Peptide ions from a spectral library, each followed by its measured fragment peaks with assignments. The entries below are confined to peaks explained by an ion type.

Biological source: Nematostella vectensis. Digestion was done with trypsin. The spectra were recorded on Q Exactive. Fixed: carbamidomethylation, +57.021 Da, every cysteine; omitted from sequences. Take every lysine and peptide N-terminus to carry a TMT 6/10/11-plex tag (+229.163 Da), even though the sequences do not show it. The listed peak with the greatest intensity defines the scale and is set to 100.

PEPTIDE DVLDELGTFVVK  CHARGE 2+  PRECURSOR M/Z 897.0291
[120.08,21] <imm(F)>, [230.17,89] <tag ion>, [345.20,74] <b1>, [376.27,100] <y1>, [416.27,24] <a2>, [444.26,51] <b2>, [475.34,53] <y2>, [529.35,6] <a3>,
[557.35,27] <b3>, [574.41,24] <y3>, [672.37,99] <b4>, [721.48,22] <y4>, [773.42,13] <a5>, [801.42,59] <b5>, [822.53,14] <y5>, [879.55,40] <y6>,
[886.50,8] <a6>, [914.50,34] <b6>, [971.52,20] <b7>, [992.63,20] <y7>, [1044.58,5] <a8>, [1054.56,15] <b8-H2O>, [1072.57,23] <b8>, [1103.66,7] <y8-H2O>,
[1121.67,31] <y8>, [1191.65,5] <a9>, [1201.62,14] <b9-H2O>, [1219.64,19] <b9>, [1236.70,19] <y9>, [1300.68,3] <b10-H2O>, [1318.70,23] <b10>, [1349.78,17] <y10>,
[1417.77,13] <b11>, [1448.85,9] <y11>
Match confidence: 99%

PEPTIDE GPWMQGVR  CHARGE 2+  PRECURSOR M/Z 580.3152
[101.07,7] <imm(Q)>, [104.05,10] <imm(M)>, [112.09,7] <imm(R-NH3)>, [158.09,21] <y1-NH3>, [175.12,58] <y1>, [230.17,100] <tag ion>, [259.20,10] <a1>, [287.19,28] <b1>,
[331.21,4] <y3>, [442.24,3] <y4-NH3>, [459.27,5] <y4>, [542.33,9] <a3>, [570.32,27] <b3>, [590.30,5] <y5>, [673.37,10] <a4>, [701.36,23] <b4>,
[776.38,3] <y6>, [801.43,4] <a5>, [829.42,13] <b5>, [873.44,18] <y7>, [886.44,24] <b6>
Match confidence: 99%

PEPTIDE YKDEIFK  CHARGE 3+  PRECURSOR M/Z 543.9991
[120.08,7] <imm(F)>, [230.17,100] <tag ion>, [365.24,6] <a1>, [375.75,5] <b2++>, [376.27,36] <y1>, [393.23,9] <b1>, [523.34,32] <y2>, [636.43,16] <y3>,
[722.49,7] <a2>, [765.47,29] <y4>, [865.51,92] <b3>, [880.49,12] <y5>, [966.56,13] <a4>, [994.56,58] <b4>, [1079.65,16] <a5>, [1107.64,22] <b5>,
[1226.71,7] <a6>, [1237.75,14] <y6>, [1254.71,11] <b6>
Match confidence: 99%

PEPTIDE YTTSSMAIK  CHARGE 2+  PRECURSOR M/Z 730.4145
[104.05,4] <imm(M)>, [136.08,3] <imm(Y)>, [230.17,100] <tag ion>, [365.24,15] <a1>, [376.27,53] <y1>, [393.23,30] <b1>, [466.28,5] <a2>, [489.36,19] <y2>,
[494.28,15] <b2>, [560.39,18] <y3>, [567.33,2] <a3>, [595.33,10] <b3>, [654.36,3] <a4>, [664.35,2] <b4-H2O>, [682.36,9] <b4>, [691.43,9] <y4>,
[721.41,12] <parent-H2O++>, [741.40,4] <a5>, [751.38,5] <b5-H2O>, [769.39,15] <b5>, [778.47,10] <y5>, [865.50,15] <y6>, [872.43,5] <a6>, [882.42,5] <b6-H2O>,
[900.43,18] <b6>, [943.48,2] <a7>, [966.54,14] <y7>, [971.47,33] <b7>, [1049.58,2] <y8-H2O>, [1056.56,3] <a8>, [1067.59,23] <y8>, [1084.55,16] <b8>
Match confidence: 99%

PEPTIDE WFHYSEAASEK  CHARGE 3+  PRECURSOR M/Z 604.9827
[102.05,4] <imm(E)>, [110.07,87] <imm(H)>, [115.09,2] <int AA-CO>, [120.08,4] <imm(F)>, [136.08,88] <imm(Y)>, [143.08,2] <int AA>, [159.09,3] <imm(W)>, [189.09,3] <int SE-CO>,
[199.07,2] <int SE-H2O>, [201.09,2] <int EA>, [217.08,8] <int SE>, [223.11,5] <int YS-CO>, [230.17,45] <tag ion>, [233.09,5] <int YS-H2O>, [251.10,6] <int YS>, [270.11,3] <int SEA-H2O>,
[285.13,2] <int FH>, [288.12,7] <int SEA>, [301.13,2] <int HY>, [376.27,38] <y1>, [388.25,5] <a1>, [416.25,25] <b1>, [487.31,4] <y2-H2O>, [505.32,19] <y2>,
[535.32,12] <a2>, [563.32,62] <b2>, [574.34,4] <y3-H2O>, [592.35,44] <y3>, [645.37,3] <y4-H2O>, [663.38,31] <y4>, [672.38,88] <a3>, [700.37,100] <b3>,
[734.42,22] <y5>, [835.44,10] <a4>, [845.45,3] <y6-H2O>, [863.44,15] <b4>, [863.46,10] <y6>, [922.47,3] <a5>, [932.46,21] <b5-H2O>, [950.47,24] <b5>,
[950.49,17] <y7>, [1051.52,5] <a6>, [1061.50,15] <b6-H2O>, [1079.51,14] <b6>, [1113.56,3] <y8>, [1132.54,3] <b7-H2O>, [1150.55,9] <b7>
Match confidence: 99%